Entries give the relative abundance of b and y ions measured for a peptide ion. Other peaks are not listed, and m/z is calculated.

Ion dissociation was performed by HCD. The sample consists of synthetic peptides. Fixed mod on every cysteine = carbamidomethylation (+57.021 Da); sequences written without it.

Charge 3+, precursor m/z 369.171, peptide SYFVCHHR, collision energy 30
#1 175.119 [46] <y1>
#2 225.122 [8] <y3++>
#3 251.103 [10] <b2>
#4 305.137 [38] <y4++>
#5 312.178 [31] <y2>
#6 354.672 [37] <y5++>
#7 428.206 [34] <y6++>
#8 449.237 [41] <y3>
#9 609.267 [100] <y4>
#10 708.336 [28] <y5>
#11 855.404 [2] <y6>

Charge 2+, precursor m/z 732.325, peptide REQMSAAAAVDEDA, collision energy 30
#1 205.082 [43] <y2>
#2 334.124 [8] <y3>
#3 387.682 [27] <b7++>
#4 423.200 [66] <b8++>
#5 449.151 [21] <y4>
#6 458.719 [47] <b9++>
#7 508.253 [9] <b10++>
#8 548.220 [9] <y5>
#9 565.767 [4] <b11++>
#10 619.257 [6] <y6>
#11 632.282 [10] <b5>
#12 690.294 [4] <y7>
#13 703.319 [14] <b6>
#14 774.356 [44] <b7>
#15 845.393 [72] <b8>
#16 916.431 [100] <b9>
#17 1015.499 [73] <b10>
#18 1130.526 [29] <b11>
#19 1259.568 [11] <b12>

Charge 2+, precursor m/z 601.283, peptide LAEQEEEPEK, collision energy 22
#1 147.113 [32] <y1>
#2 185.128 [90] <b2>
#3 314.171 [32] <b3>
#4 373.208 [76] <y3>
#5 442.230 [20] <b4>
#6 502.251 [41] <y4>
#7 509.222 [73] <y8++>
#8 544.741 [31] <y9++>
#9 571.272 [15] <b5>
#10 631.293 [28] <y5>
#11 700.315 [11] <b6>
#12 760.336 [60] <y6>
#13 829.357 [35] <b7>
#14 888.395 [68] <y7>
#15 926.410 [10] <b8>
#16 1017.437 [100] <y8>
#17 1088.474 [37] <y9>

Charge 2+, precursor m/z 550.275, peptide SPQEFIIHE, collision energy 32
#1 148.060 [12] <y1>
#2 185.092 [33] <b2>
#3 285.119 [100] <y2>
#4 313.151 [9] <b3>
#5 329.682 [2] <y5++>
#6 398.203 [40] <y3>
#7 442.193 [12] <b4>
#8 458.232 [2] <y7++>
#9 476.748 [4] <b8++>
#10 506.759 [78] <y8++>
#11 511.287 [23] <y4>
#12 589.262 [10] <b5>
#13 658.356 [33] <y5>
#14 702.346 [14] <b6>
#15 787.398 [42] <y6>
#16 815.430 [8] <b7>
#17 915.457 [34] <y7>
#18 1012.510 [2] <y8>

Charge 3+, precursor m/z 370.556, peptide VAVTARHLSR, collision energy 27
#1 171.113 [10] <b2>
#2 175.119 [5] <y1>
#3 370.220 [5] <y6++>
#4 420.744 [25] <y7++>
#5 470.278 [81] <y8++>
#6 505.796 [100] <y9++>
#7 512.294 [3] <y4>

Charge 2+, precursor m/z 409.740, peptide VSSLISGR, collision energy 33
#1 175.119 [62] <y1>
#2 187.108 [19] <b2>
#3 232.140 [7] <y2>
#4 274.140 [4] <b3>
#5 319.172 [46] <y3>
#6 432.257 [74] <y4>
#7 545.341 [33] <y5>
#8 632.373 [98] <y6>
#9 719.405 [100] <y7>

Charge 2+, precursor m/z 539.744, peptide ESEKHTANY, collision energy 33
#1 182.081 [100] <y1>
#2 296.124 [100] <y2>
#3 449.207 [68] <b8++>
#4 475.222 [42] <y8++>
#5 712.326 [38] <b6>
#6 733.363 [26] <y6>
#7 783.363 [32] <b7>
#8 897.406 [32] <b8>

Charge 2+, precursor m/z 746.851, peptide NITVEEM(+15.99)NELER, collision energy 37
#1 175.119 [78] <y1>
#2 228.134 [100] <b2>
#3 304.162 [26] <y2>
#4 329.182 [37] <b3>
#5 417.246 [37] <y3>
#6 546.288 [15] <y4>
#7 660.331 [41] <y5>
#8 807.367 [22] <y6>
#9 936.409 [33] <y7>
#10 1065.452 [56] <y8>
#11 1164.520 [24] <y9>
#12 1265.568 [37] <y10>

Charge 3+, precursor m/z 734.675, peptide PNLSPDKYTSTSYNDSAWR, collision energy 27
#1 175.119 [12] <y1>
#2 212.103 [100] <b2>
#3 325.187 [42] <b3>
#4 361.198 [10] <y2>
#5 412.219 [39] <b4>
#6 432.235 [9] <y3>
#7 456.204 [5] <y7++>
#8 458.232 [5] <b8++>
#9 499.720 [4] <y8++>
#10 508.756 [6] <b9++>
#11 509.272 [3] <b5>
#12 519.267 [45] <y4>
#13 550.244 [3] <y9++>
#14 552.272 [5] <b10++>
#15 602.796 [4] <b11++>
#16 624.299 [11] <b6>
#17 634.294 [33] <y5>
#18 646.312 [6] <b12++>
#19 748.337 [77] <y6>
#20 752.394 [8] <b7>
#21 784.865 [2] <b14++>
#22 789.863 [11] <y13++>
#23 842.378 [6] <b15++>
#24 847.376 [3] <y14++>
#25 895.903 [73] <y15++>
#26 911.401 [55] <y7>
#27 915.457 [4] <b8>
#28 921.413 [5] <b17++>
#29 939.419 [59] <y16++>
#30 995.961 [31] <y17++>
#31 998.433 [58] <y8>
#32 1016.505 [7] <b9>
#33 1052.982 [34] <y18++>
#34 1099.480 [29] <y9>
#35 1103.537 [7] <b10>
#36 1186.512 [33] <y10>
#37 1204.584 [5] <b11>
#38 1287.560 [32] <y11>
#39 1291.616 [5] <b12>
#40 1450.623 [18] <y12>